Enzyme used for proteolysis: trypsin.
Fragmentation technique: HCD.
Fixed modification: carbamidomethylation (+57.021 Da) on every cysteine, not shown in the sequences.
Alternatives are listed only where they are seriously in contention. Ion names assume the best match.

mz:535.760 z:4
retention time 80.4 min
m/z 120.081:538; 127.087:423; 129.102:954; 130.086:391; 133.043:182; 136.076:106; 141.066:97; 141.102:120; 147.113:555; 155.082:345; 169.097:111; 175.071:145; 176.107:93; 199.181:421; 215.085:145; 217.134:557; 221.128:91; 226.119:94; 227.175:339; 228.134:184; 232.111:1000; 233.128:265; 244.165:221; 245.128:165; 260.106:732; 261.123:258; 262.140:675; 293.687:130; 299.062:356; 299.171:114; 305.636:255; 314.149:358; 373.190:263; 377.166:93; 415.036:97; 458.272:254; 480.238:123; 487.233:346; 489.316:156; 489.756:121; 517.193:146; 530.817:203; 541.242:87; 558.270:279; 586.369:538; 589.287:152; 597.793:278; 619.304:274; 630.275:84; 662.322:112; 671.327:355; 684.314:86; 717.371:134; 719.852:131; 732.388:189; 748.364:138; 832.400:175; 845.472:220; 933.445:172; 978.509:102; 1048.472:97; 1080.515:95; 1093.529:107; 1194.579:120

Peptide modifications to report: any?
No modifications to list.

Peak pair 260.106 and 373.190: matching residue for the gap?
The gap amounts to 113.084; the matching residue is leucine or isoleucine (L/I) at residue mass 113.084.

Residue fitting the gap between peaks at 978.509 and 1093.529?
Here the gap is 115.020, a match for aspartate (D) with its residue mass of 115.027.

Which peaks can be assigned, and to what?
147.113 -> y(1) +K, 262.140 -> y(2) +D, 377.166 -> y(3) +D, 978.509 -> y(8), 489.756 -> y(8)(2+), 1093.529 -> y(9) +D, 1194.579 -> y(10) +T, 597.793 -> y(10)(2+), 671.327 -> y(11)(2+) +F, 719.852 -> y(12)(2+) +P, 480.238 -> y(12)(3+), 748.364 -> y(13)(2+) +G, 260.106 -> b(2) +CV, 373.190 -> b(3) +I, 487.233 -> b(4) +N, 558.270 -> b(5) +A, 129.102 -> y(1)-H2O, 130.086 -> y(1)-NH3, 662.322 -> y(11)-H2O(2+), 541.242 -> b(5)-NH3, 684.314 -> b(7)-H2O, 133.043 -> a(1), 232.111 -> a(2), 127.087 -> int(GP-CO), 155.082 -> int(GP), 217.134 -> int(PF-CO), 228.134 -> int(IN), 245.128 -> int(PF), 299.171 -> int(INA), 120.081 -> immonium F

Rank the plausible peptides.
CVINASGPFTDSVRKMDDK 99%

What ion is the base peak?
The identity of the m/z 232.111 peak is a(2): the first 2 residues (CV), charge 1+, minus CO.

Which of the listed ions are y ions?
y1, y2, y3, y8, y9, y10, y11, y12 and y13.